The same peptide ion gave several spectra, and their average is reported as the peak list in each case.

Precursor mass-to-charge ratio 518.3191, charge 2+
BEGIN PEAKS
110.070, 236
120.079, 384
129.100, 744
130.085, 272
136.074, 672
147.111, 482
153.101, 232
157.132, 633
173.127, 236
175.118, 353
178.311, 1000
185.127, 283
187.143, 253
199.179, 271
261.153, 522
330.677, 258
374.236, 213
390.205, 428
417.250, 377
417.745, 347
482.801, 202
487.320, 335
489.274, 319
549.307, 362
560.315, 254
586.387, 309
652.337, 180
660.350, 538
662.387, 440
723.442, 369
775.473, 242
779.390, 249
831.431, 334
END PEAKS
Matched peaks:
mz,ion
147.111,y1 +K
261.153,y2 +N
374.236,y3 +I
487.320,y4 +L
586.387,y5 +V
723.442,y6 +H
482.801,y8²⁺ +LQ
185.127,b2 +AL
549.307,b5 +QHV
662.387,b6 +L
775.473,b7 +I
129.100,y1-H2O
130.085,y1-NH3
417.745,y7-NH3²⁺
157.132,a2
110.070,imm. H
ID: ALQHVLINK [almost certain, 99%]
Elemental formula: C47H82N14O12; Backbone bonds with an ion: 8 of 8; Source protein: Regulatory protein AsnC (asnC, P0ACI6); Protein positions: 118-126; Protein's organism: Escherichia coli

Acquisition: Organism(s): Escherichia coli. MS2 fragmentation method: HCD.